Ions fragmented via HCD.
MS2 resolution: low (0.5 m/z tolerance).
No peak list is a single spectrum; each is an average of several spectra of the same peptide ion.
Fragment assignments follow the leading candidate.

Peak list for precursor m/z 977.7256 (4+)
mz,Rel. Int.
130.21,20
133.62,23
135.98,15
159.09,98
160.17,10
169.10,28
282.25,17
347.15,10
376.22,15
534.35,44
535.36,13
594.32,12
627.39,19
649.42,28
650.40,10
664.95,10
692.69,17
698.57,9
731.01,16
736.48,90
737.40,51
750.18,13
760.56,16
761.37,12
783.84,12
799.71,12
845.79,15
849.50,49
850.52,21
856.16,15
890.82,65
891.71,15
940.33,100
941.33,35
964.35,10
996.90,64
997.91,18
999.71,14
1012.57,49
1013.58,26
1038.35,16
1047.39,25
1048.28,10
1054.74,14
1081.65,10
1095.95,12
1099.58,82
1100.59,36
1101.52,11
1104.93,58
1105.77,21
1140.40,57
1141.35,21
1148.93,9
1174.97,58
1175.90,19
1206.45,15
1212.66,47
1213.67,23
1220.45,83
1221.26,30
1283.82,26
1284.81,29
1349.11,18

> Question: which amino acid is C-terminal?
That is lysine (K).

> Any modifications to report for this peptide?
Yes. Mods: carbamidomethylation on C22.

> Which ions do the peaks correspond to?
[(940.33, "b17^2+"), (159.09, "imm(W)"), (736.48, "y7"), (1220.45, "b22^2+"), (1099.58, "y10"), (890.82, "b16^2+"), (996.90, "b18^2+"), (1104.93, "b20^2+"), (1140.40, "b21^2+"), (737.40, "y7 13C"), (1012.57, "y9"), (849.50, "y8"), (1212.66, "y11"), (534.35, "y5"), (1100.59, "y10 13C"), (169.10, "b2"), (649.42, "y6"), (1283.82, "y12"), (1013.58, "y9 13C"), (1047.39, "b19^2+"), (1213.67, "y11 13C"), (850.52, "y8 13C"), (130.21, "y1-NH3"), (627.39, "b17^3+"), (1349.11, "b24^2+"), (282.25, "b3"), (1038.35, "b19-H2O^2+"), (760.56, "b21^3+"), (376.22, "y3"), (1054.74, "b10"), (535.36, "y5 13C"), (664.95, "b18^3+"), (650.40, "y6 13C"), (698.57, "b19^3+")]

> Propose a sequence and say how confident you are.
PALPALQHLIHSQDEEVLTDAC[Carbamidomethyl]WALSYLSDGTNDK
Reliability: confident